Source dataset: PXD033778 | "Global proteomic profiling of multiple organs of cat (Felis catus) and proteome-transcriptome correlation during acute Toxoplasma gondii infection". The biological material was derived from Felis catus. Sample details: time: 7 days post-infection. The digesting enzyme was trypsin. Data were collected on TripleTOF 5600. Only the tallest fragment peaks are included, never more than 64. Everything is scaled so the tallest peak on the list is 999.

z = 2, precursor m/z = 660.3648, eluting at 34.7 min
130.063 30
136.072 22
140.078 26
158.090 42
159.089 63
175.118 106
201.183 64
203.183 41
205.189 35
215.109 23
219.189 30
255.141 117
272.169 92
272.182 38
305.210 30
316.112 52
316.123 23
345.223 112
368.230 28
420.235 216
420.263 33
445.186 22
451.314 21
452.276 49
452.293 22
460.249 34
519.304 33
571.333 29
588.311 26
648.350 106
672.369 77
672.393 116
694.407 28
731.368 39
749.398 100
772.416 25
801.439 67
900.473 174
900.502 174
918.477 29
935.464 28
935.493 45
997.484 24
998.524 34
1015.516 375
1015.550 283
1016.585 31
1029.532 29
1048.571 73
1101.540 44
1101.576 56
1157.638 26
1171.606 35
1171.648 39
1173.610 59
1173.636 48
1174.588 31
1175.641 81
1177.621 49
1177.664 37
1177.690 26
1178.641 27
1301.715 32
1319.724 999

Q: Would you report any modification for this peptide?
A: Yes, it has an iTRAQ 8-plex tag on the N-terminus.

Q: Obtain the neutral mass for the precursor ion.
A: The m/z less the proton mass (1.00728), all multiplied by 2, is 1318.715 Da.

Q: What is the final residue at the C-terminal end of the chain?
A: Arginine, written R.

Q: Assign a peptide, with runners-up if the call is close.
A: {"(+304.21)-DVETWLPR": 0.99}

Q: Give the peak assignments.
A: y1-NH3 (158.09) | imm W (159.09) | y1 (175.12) | y2-NH3 (255.14) | y2 (272.17) | whole tag (305.21) | y3-NH3 (368.23) | b1 (420.24) | b2 (519.30) | y4 (571.33) | b3 (648.35) | y5 (672.39) | b4 (749.40) | y6 (801.44) | y7 (900.50) | b5 (935.46) | b6 (1048.57) | prec (1319.72)